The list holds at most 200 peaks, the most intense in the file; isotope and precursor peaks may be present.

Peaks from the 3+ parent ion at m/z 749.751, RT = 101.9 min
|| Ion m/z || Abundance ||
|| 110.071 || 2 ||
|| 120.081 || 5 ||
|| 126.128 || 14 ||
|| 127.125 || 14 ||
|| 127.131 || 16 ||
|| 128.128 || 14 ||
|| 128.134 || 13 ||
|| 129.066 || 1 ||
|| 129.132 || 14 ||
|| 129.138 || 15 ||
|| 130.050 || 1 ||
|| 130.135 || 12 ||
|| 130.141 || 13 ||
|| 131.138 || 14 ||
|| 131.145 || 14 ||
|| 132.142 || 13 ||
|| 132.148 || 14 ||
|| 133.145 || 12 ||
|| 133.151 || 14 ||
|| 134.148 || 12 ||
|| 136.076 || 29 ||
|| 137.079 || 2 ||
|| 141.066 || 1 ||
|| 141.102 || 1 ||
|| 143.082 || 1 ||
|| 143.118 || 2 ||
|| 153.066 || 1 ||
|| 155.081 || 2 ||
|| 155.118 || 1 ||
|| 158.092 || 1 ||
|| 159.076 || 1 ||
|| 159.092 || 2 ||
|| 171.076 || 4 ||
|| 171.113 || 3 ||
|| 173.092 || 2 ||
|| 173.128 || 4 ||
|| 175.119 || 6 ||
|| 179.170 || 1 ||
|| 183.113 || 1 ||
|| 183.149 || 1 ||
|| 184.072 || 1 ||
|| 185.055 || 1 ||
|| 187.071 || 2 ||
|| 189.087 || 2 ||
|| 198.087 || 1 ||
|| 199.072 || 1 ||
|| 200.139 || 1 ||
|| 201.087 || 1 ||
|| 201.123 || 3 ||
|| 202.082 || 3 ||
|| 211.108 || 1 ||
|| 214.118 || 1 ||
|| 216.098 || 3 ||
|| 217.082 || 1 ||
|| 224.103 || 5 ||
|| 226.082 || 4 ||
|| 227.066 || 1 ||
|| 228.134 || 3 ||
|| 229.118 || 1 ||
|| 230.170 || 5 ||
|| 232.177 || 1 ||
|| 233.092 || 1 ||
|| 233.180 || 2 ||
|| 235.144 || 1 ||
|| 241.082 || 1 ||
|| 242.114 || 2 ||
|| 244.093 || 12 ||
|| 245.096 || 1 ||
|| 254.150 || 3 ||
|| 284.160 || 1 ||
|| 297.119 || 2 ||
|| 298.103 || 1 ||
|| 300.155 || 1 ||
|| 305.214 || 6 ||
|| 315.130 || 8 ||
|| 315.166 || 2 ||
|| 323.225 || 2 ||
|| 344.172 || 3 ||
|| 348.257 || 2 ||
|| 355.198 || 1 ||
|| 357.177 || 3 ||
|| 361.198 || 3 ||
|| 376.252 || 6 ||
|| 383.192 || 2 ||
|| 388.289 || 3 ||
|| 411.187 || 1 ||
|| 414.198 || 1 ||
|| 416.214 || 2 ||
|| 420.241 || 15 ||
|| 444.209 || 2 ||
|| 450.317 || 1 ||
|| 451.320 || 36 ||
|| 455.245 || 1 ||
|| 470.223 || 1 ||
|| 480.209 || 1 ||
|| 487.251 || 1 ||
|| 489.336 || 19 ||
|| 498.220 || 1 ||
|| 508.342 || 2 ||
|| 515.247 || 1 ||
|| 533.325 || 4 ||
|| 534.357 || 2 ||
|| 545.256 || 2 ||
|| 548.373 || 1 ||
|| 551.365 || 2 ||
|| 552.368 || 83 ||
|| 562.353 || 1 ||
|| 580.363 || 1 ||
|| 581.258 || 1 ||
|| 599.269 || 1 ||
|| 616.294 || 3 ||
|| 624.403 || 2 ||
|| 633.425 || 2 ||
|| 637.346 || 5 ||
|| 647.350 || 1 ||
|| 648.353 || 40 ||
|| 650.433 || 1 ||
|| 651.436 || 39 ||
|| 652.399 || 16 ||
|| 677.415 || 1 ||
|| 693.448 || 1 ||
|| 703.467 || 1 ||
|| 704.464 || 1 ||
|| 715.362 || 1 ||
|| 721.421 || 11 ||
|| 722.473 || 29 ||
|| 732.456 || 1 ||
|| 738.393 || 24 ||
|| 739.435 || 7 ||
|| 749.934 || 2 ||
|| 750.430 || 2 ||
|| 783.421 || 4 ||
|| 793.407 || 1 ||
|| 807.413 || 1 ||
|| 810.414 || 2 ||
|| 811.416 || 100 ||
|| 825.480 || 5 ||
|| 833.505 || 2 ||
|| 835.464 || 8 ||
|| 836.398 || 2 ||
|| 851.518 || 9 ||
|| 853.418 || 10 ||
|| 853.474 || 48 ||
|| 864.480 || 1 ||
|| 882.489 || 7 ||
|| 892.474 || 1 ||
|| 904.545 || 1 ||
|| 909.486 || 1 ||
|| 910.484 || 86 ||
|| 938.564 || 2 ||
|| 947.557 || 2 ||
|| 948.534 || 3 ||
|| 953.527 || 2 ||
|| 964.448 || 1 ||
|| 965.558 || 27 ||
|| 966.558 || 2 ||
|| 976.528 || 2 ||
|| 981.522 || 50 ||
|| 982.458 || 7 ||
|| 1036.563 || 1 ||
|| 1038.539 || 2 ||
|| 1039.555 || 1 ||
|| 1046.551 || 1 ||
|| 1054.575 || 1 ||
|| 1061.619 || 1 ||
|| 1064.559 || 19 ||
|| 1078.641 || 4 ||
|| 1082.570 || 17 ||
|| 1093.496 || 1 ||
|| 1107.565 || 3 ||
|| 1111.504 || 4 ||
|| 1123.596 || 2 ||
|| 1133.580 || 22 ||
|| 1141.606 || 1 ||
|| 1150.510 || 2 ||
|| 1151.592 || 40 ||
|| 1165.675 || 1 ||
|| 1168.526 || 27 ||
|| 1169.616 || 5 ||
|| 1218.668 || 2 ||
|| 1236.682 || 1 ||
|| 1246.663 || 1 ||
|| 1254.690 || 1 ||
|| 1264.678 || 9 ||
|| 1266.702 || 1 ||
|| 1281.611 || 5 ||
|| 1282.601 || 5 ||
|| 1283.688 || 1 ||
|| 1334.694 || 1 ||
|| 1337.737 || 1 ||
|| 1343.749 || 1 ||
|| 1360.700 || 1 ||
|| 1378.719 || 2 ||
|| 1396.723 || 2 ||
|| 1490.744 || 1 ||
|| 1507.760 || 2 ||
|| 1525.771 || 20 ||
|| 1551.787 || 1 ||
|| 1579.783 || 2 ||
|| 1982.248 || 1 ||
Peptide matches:
#1 [+304.2071]-N[+0.9840]LDYVATSINEAVTK[+304.2071], probability 99%
PTMs: a TMTpro tag on the N-terminus, deamidation on N1 and a TMTpro tag on K15
Backbone bonds with an ion: 14 of 14
From protein: Aspartate aminotransferase, cytoplasmic (Got1, P13221)
Residues the ladder does not order: none
Peak assignments: 451.320: y1, 552.368: y2, 651.436: y3, 722.473: y4, 851.518: y5, 965.558: y6, 1078.641: y7, 1165.675: y8, 420.241: b1, 533.325: b2, 648.353: b3, 811.416: b4, 910.484: b5, 981.522: b6, 1082.570: b7, 1396.723: b10, 1525.771: b11, 534.357: y2-18, 633.425: y3-18, 704.464: y4-18, 833.505: y5-18, 947.557: y6-18, 948.534: y6-17, 1061.619: y7-17, 793.407: b4-18, 892.474: b5-18, 1064.559: b7-18, 1151.592: b8-18, 1264.678: b9-18, 1378.719: b10-18, 1507.760: b11-18, 1579.783: b12-17, 783.421: a4, 882.489: a5, 953.527: a6, 1054.575: a7, 143.118: VA-28 internal, 155.081: AT-18 internal, 171.076: TS-18 internal, 171.113: VA internal, 173.092: AT internal, 173.128: SI-28 internal, 183.113: SI-18 internal, 189.087: TS internal, 200.139: IN-28 internal, 201.087: EA internal, 201.123: SI internal, 216.098: NE-28 internal, 226.082: NE-18 internal, 228.134: IN internal, 229.118: LD internal, 244.093: NE internal, 297.119: NEA-18 internal, 300.155: EAV internal, 315.130: NEA internal, 315.166: SIN internal, 357.177: INE internal, 414.198: NEAV internal, 416.214: TSIN internal, 444.209: SINE internal, 136.076: imm Y, 305.214: whole tag, 126.128: reporter ion, 127.125: reporter ion, 127.131: reporter ion, 128.128: reporter ion, 128.134: reporter ion, 129.132: reporter ion, 129.138: reporter ion, 130.135: reporter ion, 130.141: reporter ion, 131.138: reporter ion, 131.145: reporter ion, 132.142: reporter ion, 132.148: reporter ion, 133.145: reporter ion, 133.151: reporter ion, 134.148: reporter ion, 137.079: imm Y 13C, 245.096: NE internal 13C, 966.558: y6 13C

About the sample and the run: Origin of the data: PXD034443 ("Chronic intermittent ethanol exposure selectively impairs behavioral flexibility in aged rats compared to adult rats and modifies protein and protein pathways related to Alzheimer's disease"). Source organism: Rattus norvegicus. Conditions of this sample: material: hippocampus; time: young adult (8 weeks old at start); tmt mix: ethanol gavage and water gavage rats; fraction: 4. Enzyme used for proteolysis: trypsin. Instrument of acquisition: Q Exactive HF.